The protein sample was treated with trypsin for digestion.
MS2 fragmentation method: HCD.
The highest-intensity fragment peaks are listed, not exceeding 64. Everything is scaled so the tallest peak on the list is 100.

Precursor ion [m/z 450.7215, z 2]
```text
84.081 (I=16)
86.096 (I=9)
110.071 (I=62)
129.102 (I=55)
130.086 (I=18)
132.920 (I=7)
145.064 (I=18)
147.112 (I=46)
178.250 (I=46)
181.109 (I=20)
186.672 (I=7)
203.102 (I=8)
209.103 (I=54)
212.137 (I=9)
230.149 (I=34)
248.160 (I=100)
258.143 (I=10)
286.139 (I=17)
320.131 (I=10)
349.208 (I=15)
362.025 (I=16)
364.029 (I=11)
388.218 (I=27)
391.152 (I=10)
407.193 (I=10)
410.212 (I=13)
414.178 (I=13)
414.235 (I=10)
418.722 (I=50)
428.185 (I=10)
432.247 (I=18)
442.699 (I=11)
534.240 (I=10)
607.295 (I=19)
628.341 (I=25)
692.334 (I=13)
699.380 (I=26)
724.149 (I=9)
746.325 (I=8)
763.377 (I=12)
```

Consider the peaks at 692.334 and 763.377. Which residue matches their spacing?
Difference 71.043, in line with alanine (A) (residue mass 71.037).

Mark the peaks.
[(84.081, "K-NH3 immonium"), (86.096, "L/I immonium"), (110.071, "H immonium"), (129.102, "y1-H2O"), (130.086, "y1-NH3"), (147.112, "y1"), (181.109, "a2"), (209.103, "b2"), (230.149, "y2-CH4SO"), (418.722, "parent-CH4SO++"), (607.295, "b6"), (628.341, "y6-CH4SO"), (692.334, "y6"), (699.380, "y7-CH4SO"), (763.377, "y7")]

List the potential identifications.
#1 HAGNLNM(+15.99)K (high)